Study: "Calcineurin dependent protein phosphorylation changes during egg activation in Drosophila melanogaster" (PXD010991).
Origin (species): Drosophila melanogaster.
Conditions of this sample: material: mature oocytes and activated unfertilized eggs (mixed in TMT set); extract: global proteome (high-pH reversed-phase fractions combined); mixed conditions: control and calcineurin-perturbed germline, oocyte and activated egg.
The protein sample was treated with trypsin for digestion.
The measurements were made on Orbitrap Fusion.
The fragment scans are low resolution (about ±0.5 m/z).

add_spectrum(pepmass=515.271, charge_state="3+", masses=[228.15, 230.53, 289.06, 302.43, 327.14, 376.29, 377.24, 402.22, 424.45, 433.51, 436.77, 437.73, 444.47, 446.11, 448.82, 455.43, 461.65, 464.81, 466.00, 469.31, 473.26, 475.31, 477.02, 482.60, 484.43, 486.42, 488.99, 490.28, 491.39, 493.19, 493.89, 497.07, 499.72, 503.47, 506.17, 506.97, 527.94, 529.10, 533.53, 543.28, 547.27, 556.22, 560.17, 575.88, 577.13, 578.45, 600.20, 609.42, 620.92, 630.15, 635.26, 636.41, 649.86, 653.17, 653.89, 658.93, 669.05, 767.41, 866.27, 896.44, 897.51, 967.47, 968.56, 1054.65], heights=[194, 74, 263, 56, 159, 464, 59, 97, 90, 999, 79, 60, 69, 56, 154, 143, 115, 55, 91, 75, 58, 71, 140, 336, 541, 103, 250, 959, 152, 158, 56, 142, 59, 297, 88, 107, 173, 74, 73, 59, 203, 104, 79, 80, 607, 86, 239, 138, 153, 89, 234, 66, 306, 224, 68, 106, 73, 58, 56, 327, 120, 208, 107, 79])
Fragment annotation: b2 at 228.15, b3 at 327.14, y1 at 376.29, y1 iso1 at 377.24, y7++ at 446.11, b7++ at 448.82, b8-H2O++ at 475.31, b8++ at 484.43, b4 or y3 at 490.28, y8++ or b9++ at 527.94, b10-H2O++ at 547.27, b10++ at 556.22, b11-H2O++ at 575.88, y9++ at 609.42, b5-H2O at 635.26, b5-H2O iso1 at 636.41, y10-H2O++ at 649.86, y10++ at 658.93, b6 at 767.41, b7 at 896.44, b7 iso1 at 897.51, b8 at 967.47, b8 iso1 at 968.56, y8 at 1054.65
Rank 1: INVYYNEASGGK(+229.16) (0.99)
Molecular formula: C66[13C]4H107N16[15N]O22
Monoisotopic mass: 1542.7881 Da
Bond coverage: 9 of 11
Order not fixed by the main ion series: I1-N2, S9-G10